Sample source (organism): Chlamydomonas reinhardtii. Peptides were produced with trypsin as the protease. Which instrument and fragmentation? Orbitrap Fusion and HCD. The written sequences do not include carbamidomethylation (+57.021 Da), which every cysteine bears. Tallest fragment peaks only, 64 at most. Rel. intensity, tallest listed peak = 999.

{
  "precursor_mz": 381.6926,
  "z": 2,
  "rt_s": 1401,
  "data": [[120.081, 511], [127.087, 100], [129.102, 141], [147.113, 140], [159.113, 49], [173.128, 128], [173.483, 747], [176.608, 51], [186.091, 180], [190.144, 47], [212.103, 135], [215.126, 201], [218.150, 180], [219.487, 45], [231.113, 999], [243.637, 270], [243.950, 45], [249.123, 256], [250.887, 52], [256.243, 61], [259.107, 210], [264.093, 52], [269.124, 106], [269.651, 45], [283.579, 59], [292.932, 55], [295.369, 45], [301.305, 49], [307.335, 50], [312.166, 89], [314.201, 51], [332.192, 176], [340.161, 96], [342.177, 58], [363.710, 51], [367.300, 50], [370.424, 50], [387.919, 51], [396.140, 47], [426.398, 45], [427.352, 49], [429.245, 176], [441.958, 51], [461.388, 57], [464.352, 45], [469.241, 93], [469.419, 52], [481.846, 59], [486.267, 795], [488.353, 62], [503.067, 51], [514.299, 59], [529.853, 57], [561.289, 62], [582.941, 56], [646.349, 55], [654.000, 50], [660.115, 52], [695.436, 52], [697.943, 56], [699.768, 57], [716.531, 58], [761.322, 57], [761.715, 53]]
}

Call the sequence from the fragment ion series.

Since the precursor at m/z 381.6926 has charge 2+, its neutral mass is 761.371 Da.

y ladder (C-terminus first), start = water + proton (19.018):
y1 147.113: +128.095 = K
y2 218.150: +71.037 = A
y3 332.192: +114.042 = N
y4 429.245: +97.053 = P
y5 486.267: +57.022 = G
Step from the final y ion to the whole peptide (MH+): 276.11 = maybe E + F; order not shown

Putting the steps together: [276.11 Da]GPNAK. This is not a full sequence.

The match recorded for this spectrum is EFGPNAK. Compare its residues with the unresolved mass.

276.11: EF, 276.111 by calculation
The whole peptide comes to 761.371 Da, against 761.371 measured.

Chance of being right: 0.95
Annotated peaks: y5+ at 486.267, imm F at 120.081, y5++ at 243.637, a2+ at 249.123, b2-H2O+ at 259.107, y4++ at 215.126, y2+ at 218.150, y4+ at 429.245, y3+ at 332.192, y1-H2O+ at 129.102, y1+ at 147.113, int GPN at 269.124, int GPNA at 340.161, y5-NH3+ at 469.241